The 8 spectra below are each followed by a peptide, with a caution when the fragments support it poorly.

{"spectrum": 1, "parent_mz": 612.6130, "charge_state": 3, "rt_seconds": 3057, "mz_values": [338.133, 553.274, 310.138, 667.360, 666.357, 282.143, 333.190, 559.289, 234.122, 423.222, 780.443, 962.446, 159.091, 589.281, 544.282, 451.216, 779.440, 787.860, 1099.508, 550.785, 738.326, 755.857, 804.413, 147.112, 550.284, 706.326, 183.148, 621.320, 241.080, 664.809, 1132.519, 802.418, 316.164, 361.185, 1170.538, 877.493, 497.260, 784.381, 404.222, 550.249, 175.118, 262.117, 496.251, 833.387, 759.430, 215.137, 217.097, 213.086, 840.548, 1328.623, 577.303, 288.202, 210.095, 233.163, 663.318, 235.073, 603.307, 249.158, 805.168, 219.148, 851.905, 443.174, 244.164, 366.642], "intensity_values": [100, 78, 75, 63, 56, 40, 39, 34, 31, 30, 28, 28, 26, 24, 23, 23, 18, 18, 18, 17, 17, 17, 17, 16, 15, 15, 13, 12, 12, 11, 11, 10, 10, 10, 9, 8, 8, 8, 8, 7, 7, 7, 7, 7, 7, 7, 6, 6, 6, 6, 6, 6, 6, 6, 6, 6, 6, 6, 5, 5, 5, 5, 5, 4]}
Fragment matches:
  333.190 a3
  234.122 a2
  962.446 y8
  787.860 y14++
  1099.508 y9
  738.326 y13++
  755.857 y14-CH4SO++
  706.326 y13-CH4SO++
  664.809 y12++
  802.418 y7
  361.185 b3
  1170.538 y10
  175.118 y1
  262.117 b2
  1328.623 y12
Likeliest peptide: NFVM[Oxidation]SAAHC[Carbamidomethyl]VN[Ammonia-loss]GLNFR
Reliability: 0.35
Competing matches: NFVM[Oxidation]SAAHC[Carbamidomethyl]VNGLN[Ammonia-loss]FR (confidence 0.35); something unlisted (confidence 0.30)
Too few site-determining ions to place the modification firmly.

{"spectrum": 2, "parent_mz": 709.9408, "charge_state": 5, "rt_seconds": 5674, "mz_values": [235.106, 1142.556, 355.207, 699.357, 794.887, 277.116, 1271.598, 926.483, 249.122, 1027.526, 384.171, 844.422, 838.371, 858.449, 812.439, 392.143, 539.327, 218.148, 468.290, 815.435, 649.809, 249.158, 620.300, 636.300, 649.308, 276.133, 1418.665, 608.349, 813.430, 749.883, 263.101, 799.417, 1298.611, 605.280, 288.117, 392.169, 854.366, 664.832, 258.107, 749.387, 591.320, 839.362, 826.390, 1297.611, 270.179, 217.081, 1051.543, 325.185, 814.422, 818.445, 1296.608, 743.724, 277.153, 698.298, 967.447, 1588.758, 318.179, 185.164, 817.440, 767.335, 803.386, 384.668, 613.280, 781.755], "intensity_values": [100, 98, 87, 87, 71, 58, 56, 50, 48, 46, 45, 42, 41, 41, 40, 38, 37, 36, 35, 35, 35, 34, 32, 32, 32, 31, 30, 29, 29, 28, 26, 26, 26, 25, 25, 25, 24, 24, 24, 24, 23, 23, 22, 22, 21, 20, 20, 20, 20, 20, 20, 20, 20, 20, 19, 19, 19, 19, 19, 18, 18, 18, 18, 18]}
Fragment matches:
  235.106 internal AY
  1142.556 y10
  355.207 y3
  699.357 y6
  794.887 y14++
  277.116 internal FE
  1271.598 y11
  926.483 y8
  249.122 internal FE-CO
  1027.526 y9
  844.422 y15++
  812.439 y7
  392.143 internal FED
  539.327 y5
  218.148 y2
  468.290 y4
  249.158 internal YL-CO
  620.300 b6
  636.300 y11++
  276.133 b2
  1418.665 y12
  288.117 internal EAS
  854.366 b8
  258.107 internal QE
  270.179 internal LVG
  217.081 internal SE
  277.153 internal YL
  967.447 b9
  1588.758 y14
  318.179 internal GLF
Likeliest peptide: FQSSAVM[Dioxidation]ALQEASEAYLVGLFEDTNLC[Carbamidomethyl]AIHAK
Reliability: 0.90
Mods: dioxidation on M7 and carbamidomethylation on C27
Chemical formula: C155H241N39O52S2
Backbone bonds with an ion: 17 of 31
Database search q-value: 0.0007

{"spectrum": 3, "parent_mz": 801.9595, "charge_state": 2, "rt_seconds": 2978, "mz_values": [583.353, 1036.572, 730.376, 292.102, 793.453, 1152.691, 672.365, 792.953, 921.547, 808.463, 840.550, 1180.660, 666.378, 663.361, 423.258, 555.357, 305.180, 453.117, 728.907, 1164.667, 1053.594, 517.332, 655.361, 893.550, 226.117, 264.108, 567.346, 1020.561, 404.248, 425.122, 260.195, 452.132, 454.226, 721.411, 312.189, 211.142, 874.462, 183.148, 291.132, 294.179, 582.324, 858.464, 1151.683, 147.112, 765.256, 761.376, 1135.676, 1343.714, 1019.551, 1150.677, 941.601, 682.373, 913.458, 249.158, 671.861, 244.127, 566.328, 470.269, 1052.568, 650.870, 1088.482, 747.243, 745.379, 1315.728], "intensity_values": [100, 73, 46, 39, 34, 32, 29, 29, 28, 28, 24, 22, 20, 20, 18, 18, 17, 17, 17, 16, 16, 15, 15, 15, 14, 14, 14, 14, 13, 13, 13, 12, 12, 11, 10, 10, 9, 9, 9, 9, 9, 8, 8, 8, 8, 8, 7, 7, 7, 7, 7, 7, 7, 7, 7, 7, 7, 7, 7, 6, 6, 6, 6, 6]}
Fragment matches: no ion series assigned
Likeliest peptide: unassigned

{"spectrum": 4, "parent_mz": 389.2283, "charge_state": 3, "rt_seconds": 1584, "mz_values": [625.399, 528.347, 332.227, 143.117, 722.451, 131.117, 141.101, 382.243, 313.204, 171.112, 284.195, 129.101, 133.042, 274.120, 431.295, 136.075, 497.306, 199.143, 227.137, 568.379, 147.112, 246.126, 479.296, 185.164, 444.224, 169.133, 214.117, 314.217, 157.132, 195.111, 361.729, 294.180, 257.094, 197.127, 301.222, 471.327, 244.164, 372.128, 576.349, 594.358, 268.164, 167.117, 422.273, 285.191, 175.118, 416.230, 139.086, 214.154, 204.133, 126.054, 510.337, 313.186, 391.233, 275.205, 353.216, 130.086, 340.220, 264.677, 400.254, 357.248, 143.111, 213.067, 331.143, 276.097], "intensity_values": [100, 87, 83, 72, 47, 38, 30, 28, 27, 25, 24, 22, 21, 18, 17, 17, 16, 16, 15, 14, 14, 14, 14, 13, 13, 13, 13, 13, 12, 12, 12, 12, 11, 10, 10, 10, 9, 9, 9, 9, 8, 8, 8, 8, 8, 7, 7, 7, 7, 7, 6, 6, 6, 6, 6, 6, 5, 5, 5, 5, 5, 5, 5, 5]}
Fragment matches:
  625.399 y5
  528.347 y4
  332.227 y2
  143.117 a2
  722.451 y6
  382.243 internal PVK[Carbamidomethyl]
  313.204 y5++
  171.112 b2
  284.195 b3
  129.101 y1-H2O
  133.042 immonium C(cam)
  274.120 internal LC[Carbamidomethyl]
  431.295 y3
  147.112 y1
  246.126 internal LC[Carbamidomethyl]-CO
  479.296 internal PPVK[Carbamidomethyl]
  444.224 b4
  169.133 internal PV-CO
  314.217 y2-H2O
  195.111 internal PP
  361.729 y6++
  294.180 internal PPV
  197.127 internal PV
  576.349 internal PPPVK[Carbamidomethyl]
  167.117 internal PP-CO
  285.191 internal VK[Carbamidomethyl]
  416.230 a4
  510.337 y4-H2O
  391.233 internal PPPV
  353.216 y6-NH3++
  130.086 y1-NH3
  264.677 y4++
Likeliest peptide: AVLC[Carbamidomethyl]PPPVK[Carbamidomethyl]K
Reliability: 0.75
Competing matches: something unlisted (confidence 0.25)

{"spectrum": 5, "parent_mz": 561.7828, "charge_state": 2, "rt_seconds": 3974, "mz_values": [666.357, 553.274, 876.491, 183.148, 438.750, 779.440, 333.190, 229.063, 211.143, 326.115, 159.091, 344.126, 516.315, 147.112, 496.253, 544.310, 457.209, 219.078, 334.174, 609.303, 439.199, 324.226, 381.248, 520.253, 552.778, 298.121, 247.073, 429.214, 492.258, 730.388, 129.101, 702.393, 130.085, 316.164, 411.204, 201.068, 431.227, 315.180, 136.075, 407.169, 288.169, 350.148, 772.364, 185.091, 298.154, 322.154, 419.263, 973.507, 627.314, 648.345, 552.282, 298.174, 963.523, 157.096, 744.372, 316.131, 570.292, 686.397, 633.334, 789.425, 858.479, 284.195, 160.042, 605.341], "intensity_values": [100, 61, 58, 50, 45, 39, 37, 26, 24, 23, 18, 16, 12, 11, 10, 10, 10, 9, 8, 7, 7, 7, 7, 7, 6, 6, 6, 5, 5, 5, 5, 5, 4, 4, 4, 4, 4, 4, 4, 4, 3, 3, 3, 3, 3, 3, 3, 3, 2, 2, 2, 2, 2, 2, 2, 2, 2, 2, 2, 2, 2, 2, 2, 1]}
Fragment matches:
  666.357 y5
  553.274 y4
  876.491 y7
  183.148 internal PI-CO
  438.750 y7++
  779.440 y6
  333.190 y2
  229.063 b2-H2O
  211.143 internal PI
  326.115 b3-H2O
  159.091 immonium W
  344.126 b3
  147.112 y1
  496.253 y3
  544.310 internal PILGY
  457.209 b4
  219.078 a2
  334.174 internal LGY
  609.303 b6-H2O
  439.199 b4-H2O
  324.226 internal PIL
  381.248 internal PILG
  520.253 internal LGYW
  552.778 precursor-H2O++
  247.073 b2
  429.214 a4
  730.388 internal PILGYW
  129.101 y1-H2O
  130.085 y1-NH3
  316.164 y2-NH3
  315.180 y2-H2O
  136.075 immonium Y
  407.169 internal GYW
  350.148 internal YW
  772.364 b7-H2O
  185.091 internal SP
  322.154 internal YW-CO
  627.314 b6
  552.282 b5-H2O
  298.174 internal SPI
  963.523 y8
  157.096 internal SP-CO
  316.131 a3
  570.292 b5
  284.195 internal ILG
  160.042 b1
Likeliest peptide: [Formyl]-MSPILGYWK
Reliability: 0.60
Competing matches: MS[Formyl]PILGYWK (confidence 0.15); something unlisted (confidence 0.25)
Too few site-determining ions to place the modification firmly.

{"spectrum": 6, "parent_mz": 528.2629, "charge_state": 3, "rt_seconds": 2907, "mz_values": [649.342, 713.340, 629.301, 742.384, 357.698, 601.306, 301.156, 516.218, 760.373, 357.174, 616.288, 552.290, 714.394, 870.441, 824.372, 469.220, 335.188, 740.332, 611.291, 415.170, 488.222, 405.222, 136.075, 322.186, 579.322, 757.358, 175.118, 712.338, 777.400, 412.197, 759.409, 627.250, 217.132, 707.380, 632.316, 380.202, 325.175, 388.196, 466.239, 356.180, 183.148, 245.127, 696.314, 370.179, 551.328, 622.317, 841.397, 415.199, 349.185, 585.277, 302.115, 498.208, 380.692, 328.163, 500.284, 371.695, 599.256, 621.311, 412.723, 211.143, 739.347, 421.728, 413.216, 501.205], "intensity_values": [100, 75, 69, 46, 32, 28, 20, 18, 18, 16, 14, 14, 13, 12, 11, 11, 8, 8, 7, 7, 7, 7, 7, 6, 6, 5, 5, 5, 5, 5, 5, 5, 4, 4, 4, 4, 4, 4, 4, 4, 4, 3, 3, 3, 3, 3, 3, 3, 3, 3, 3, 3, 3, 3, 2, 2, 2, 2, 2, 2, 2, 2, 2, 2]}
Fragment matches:
  649.342 y5-CH4SO
  713.340 y5
  629.301 b5
  742.384 b6
  601.306 a5
  516.218 b4
  357.174 y5++
  616.288 y4
  552.290 y4-CH4SO
  714.394 a6
  870.441 b7
  824.372 y6-NH3
  469.220 y3
  611.291 b5-H2O
  415.170 b3
  488.222 a4
  405.222 y3-CH4SO
  136.075 immonium Y
  322.186 y2
  175.118 y1
  777.400 y6-CH4SO
  217.132 internal PF-CO
  325.175 y5-CH4SO++
  466.239 internal GH[Carbamidomethyl]TL
  245.127 internal PF
  696.314 y5-NH3
  841.397 y6
  498.208 b4-H2O
  371.695 b6++
  599.256 y4-NH3
Likeliest peptide: YGH[Carbamidomethyl]TLIQPFM[Oxidation]FR
Reliability: 0.45
Competing matches: [Carbamidomethyl]-YGHTLIQPFM[Oxidation]FR (confidence 0.25); something unlisted (confidence 0.30)
Too few site-determining ions to place the modification firmly.

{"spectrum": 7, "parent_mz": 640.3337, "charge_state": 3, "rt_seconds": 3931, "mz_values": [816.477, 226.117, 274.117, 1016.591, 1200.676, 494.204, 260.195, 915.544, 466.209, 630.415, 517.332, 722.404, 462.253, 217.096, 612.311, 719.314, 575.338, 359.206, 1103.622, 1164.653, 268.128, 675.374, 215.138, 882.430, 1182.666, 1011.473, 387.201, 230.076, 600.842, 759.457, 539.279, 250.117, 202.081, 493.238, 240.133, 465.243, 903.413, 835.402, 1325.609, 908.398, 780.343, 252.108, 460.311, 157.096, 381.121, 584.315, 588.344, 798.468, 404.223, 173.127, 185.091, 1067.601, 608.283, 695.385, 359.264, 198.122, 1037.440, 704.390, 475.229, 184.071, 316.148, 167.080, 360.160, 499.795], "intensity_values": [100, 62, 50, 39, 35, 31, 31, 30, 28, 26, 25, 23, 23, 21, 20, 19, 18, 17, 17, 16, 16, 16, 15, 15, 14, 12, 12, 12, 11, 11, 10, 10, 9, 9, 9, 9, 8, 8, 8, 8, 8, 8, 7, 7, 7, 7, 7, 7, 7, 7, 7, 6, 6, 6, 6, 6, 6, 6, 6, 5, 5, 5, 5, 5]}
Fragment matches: no ion series assigned
Likeliest peptide: none found

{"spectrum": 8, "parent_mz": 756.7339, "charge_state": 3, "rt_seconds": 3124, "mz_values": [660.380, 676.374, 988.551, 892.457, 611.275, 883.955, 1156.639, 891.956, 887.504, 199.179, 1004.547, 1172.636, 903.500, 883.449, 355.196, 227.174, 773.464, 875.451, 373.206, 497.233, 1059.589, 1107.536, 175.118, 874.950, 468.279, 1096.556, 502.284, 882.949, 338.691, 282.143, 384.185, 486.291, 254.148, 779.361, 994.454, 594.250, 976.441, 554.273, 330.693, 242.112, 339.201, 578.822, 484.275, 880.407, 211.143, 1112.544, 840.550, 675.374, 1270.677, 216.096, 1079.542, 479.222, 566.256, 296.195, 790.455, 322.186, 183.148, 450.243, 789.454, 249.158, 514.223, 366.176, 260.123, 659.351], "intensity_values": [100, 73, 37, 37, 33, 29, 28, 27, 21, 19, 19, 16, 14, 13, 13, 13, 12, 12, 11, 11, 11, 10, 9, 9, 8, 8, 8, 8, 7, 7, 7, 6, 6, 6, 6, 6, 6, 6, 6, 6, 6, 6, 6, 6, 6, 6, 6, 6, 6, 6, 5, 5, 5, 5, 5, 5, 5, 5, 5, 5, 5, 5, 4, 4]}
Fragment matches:
  660.380 y5
  988.551 y8
  892.457 y16++ 13C
  611.275 internal PSSQNP
  1156.639 y10
  891.956 y16++
  887.504 y7
  199.179 a2
  883.449 y16-NH3++
  227.174 b2
  773.464 y6
  373.206 internal LSAT
  1059.589 y9
  175.118 y1
  468.279 b5-H2O
  882.949 y16-H2O++
  384.185 internal NPAT
  486.291 b5
  330.693 y5++
  242.112 internal SAT-H2O
  339.201 internal PLQ
  578.822 y10++
  211.143 internal IP
  1112.544 b11
  1270.677 y11
  216.096 internal SQ
  296.195 b3-H2O
  322.186 y2
  183.148 internal IP-CO
  450.243 y3
  514.223 internal PSSQN
  260.123 internal SAT
Likeliest peptide: LLSATP[Oxidation]PSSQNPATNIPLQFR
Reliability: 0.35
Competing matches: LLSATPP[Oxidation]SSQNPATNIPLQFR (confidence 0.35); something unlisted (confidence 0.30)
Too few site-determining ions to place the modification firmly.

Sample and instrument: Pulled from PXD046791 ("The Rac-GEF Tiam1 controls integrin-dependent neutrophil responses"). This one is from Mus musculus. Sample conditions: material: neutrophils; treatment: fMLP; bait GST-Rac1-G15A; extract: GST-Rac1-G15A pull-down, high-pH reversed-phase fractions. Enzyme used for proteolysis: trypsin. The fragmentation method was HCD, and the measurements were made on Orbitrap Fusion Lumos.